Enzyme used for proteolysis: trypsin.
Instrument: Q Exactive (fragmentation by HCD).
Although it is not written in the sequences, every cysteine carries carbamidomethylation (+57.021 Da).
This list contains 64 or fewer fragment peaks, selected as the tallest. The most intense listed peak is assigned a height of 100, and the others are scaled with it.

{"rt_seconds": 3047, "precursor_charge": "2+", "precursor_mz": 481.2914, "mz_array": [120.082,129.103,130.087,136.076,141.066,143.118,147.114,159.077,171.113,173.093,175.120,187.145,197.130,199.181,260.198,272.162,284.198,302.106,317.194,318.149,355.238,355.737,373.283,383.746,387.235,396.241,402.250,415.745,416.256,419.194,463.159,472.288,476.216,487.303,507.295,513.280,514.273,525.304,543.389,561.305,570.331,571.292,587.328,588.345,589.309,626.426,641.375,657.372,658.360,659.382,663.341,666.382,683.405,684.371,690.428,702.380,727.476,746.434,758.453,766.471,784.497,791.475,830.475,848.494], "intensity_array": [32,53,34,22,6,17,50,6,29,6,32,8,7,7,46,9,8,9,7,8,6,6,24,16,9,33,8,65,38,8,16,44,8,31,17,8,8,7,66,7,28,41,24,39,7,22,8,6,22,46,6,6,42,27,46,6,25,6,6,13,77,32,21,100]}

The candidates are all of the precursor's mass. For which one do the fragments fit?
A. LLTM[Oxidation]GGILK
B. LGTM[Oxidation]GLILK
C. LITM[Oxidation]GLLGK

Choice B, LGTM[Oxidation]GLILK.

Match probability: 99%
Identified fragments: {"y1+ +K": 147.114, "y2+ +L": 260.198, "y3+ +I": 373.283, "y5+ +GL": 543.389, "y6+ +M[Oxidation]": 690.428, "y7+ +T": 791.475, "y7++": 396.241, "y8+ +G": 848.494, "b2+ +LG": 171.113, "b3+ +T": 272.162, "b4+ +M[Oxidation]": 419.194, "b5+ +G": 476.216, "b6+ +L": 589.309, "y1-H2O+": 129.103, "y1-NH3+": 130.087, "y6-CH4SO+": 626.426, "y7-CH4SO+": 727.476, "y7-H2O++": 387.235, "y8-CH4SO+": 784.497, "y8-H2O++": 415.745, "b6-CH4SO+": 525.304, "b6-H2O+": 571.292, "a2+": 143.118, "a6+": 561.305, "parent-H2O++": 472.288, "internal GT-H2O": 141.066, "internal GT": 159.077, "internal GLI": 284.198, "internal M[Oxidation]GL": 318.149}